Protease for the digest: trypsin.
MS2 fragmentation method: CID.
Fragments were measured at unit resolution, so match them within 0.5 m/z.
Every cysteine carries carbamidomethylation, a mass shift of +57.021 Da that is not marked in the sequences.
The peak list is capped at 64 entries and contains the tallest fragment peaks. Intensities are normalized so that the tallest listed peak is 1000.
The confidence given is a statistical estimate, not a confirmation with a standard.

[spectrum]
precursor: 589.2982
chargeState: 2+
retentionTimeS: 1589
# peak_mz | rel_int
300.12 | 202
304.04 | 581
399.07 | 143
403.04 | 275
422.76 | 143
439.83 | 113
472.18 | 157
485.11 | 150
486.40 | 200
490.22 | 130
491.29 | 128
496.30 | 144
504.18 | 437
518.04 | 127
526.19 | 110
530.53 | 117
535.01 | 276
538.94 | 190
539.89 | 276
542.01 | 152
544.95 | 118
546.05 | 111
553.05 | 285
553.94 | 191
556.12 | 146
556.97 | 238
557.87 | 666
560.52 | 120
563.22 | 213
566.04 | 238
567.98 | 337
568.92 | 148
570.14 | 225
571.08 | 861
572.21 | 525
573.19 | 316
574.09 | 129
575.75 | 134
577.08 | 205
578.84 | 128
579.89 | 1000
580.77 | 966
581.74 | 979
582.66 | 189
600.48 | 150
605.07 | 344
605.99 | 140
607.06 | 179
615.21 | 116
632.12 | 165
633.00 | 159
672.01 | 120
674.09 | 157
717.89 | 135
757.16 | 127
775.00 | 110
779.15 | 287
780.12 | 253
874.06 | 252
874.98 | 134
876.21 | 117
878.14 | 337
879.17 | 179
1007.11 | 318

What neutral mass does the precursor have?
First m/z − 1.00728, then × 2: 1176.582 Da.

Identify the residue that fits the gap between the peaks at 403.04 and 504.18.
The gap is 101.14, which matches threonine (T), residue mass 101.05.

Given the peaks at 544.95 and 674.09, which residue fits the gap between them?
The spacing of 129.14 matches glutamate (E), whose residue mass is 129.04.

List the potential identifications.
- VAQVM(+15.99)ETIDR (confidence 99%)

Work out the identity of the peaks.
{"y3": 403.04, "y4": 504.18, "b5": 544.95, "precursor-H2O^2+": 579.89, "b6": 674.09, "b7-H2O": 757.16, "b7": 775.00, "y8": 1007.11}

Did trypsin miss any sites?
No missed sites.